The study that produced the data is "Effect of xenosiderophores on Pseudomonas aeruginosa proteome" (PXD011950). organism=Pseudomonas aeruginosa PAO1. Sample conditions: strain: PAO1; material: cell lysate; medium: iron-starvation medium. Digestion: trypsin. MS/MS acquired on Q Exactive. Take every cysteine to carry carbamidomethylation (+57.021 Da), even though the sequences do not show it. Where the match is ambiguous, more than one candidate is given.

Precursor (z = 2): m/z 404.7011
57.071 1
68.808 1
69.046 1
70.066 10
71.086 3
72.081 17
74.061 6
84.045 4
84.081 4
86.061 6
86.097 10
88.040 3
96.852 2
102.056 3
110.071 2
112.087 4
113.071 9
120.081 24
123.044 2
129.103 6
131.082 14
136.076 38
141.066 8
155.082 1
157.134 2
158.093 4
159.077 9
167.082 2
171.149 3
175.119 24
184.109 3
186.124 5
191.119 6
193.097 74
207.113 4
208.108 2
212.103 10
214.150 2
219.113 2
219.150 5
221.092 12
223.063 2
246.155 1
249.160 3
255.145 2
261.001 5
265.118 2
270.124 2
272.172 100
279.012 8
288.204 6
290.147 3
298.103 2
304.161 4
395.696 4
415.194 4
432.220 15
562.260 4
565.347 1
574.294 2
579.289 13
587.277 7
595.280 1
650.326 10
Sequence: GTAFQER
Match probability: 99%
Modifications: none
Calculated monoisotopic mass: 807.3875 Da
Mass error: +0.2 ppm
Share of listed intensity explained: 31%
Protein match: O6-methylguanine-DNA methyltransferase (ada, Q9I1Z7)
Location: 275-281
Neutral mass: 807.388 Da
Order not shown by the fragments: G1-T2
Assigned peaks: 175.119 y1, 120.081 immonium F, 432.220 y3, 131.082 a2, 579.289 y4, 650.326 y5, 212.103 b3-H2O, 159.077 b2, 141.066 b2-H2O, 74.061 immonium T, 395.696 precursor-H2O²⁺, 415.194 y3-NH3, 158.093 y1-NH3, 112.087 immonium R-NH3, 304.161 y2, 562.260 y4-NH3, 84.045 immonium E-H2O, 102.056 immonium E, 290.147 y4²⁺